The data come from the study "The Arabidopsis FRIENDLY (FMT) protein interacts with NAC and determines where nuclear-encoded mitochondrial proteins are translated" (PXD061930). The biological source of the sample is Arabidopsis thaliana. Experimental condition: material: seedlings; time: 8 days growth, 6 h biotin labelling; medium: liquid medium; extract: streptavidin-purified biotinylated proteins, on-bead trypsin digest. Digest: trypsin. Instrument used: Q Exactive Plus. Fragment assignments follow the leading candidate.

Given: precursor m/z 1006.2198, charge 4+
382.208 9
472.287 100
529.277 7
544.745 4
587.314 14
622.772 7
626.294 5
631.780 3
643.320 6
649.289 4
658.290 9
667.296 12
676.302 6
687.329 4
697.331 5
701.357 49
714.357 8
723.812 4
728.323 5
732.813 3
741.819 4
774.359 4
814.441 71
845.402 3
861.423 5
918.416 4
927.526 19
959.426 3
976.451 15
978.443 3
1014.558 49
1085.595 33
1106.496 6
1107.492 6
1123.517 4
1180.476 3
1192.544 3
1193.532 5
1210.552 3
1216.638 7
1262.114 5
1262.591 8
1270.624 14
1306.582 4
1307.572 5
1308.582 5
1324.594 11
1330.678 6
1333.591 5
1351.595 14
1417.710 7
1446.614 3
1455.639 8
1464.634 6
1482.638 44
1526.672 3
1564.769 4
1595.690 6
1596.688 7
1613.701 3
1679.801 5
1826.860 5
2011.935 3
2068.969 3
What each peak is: [(472.287, "y4"), (587.314, "y5 +D"), (701.357, "y6 +N"), (814.441, "y7 +L"), (927.526, "y8 +I"), (1014.558, "y9 +S"), (1085.595, "y10 +A"), (1216.638, "y11 +M"), (1330.678, "y12 +N"), (1417.710, "y13 +S"), (1564.769, "y14 +F"), (1679.801, "y15 +D"), (1826.860, "y16 +F"), (1270.624, "y23²⁺"), (687.329, "b7"), (774.359, "b8 +S"), (918.416, "b10 +GS"), (1106.496, "b12 +ST"), (1193.532, "b13 +S"), (1351.595, "b15 +SA"), (676.302, "b15²⁺"), (1482.638, "b16 +M"), (741.819, "b16²⁺"), (382.208, "b4-H2O"), (544.745, "b12-H2O²⁺"), (631.780, "b14-H2O²⁺"), (1333.591, "b15-H2O"), (667.296, "b15-H2O²⁺"), (1464.634, "b16-H2O"), (732.813, "b16-H2O²⁺"), (529.277, "internal PGLNF"), (643.320, "internal PGLNFN"), (1107.492, "b12 iso1")]
Assignment: SSKPESASGSSTSSAMPGLNFNAFDFSNMASILNDPSIR (0.99)
Mods: none; Explained intensity: 77%; Backbone bonds with an ion: 20 of 38; Measured neutral mass: 4020.850 Da; Stretches of unproven order: S1-A7, G9-S10, S11-T12, S14-A15, P17-A23, P36-R39